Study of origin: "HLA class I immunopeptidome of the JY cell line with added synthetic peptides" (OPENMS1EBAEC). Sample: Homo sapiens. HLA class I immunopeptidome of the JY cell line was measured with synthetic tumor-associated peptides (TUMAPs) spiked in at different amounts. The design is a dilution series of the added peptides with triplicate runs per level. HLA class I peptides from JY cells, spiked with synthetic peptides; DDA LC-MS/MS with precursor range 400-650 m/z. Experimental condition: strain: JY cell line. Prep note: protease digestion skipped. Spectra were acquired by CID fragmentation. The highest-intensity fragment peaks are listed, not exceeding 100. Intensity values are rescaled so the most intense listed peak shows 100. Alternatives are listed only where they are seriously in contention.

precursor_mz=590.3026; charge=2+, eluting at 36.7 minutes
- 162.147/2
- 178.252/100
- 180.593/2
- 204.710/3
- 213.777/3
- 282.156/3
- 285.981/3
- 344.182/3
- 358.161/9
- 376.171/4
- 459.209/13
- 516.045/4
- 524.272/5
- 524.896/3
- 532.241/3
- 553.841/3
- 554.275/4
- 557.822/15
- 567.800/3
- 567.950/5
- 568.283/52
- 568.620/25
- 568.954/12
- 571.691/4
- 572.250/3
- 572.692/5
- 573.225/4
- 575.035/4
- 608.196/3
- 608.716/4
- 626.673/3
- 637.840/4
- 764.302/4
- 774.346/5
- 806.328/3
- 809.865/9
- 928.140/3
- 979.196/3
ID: unknown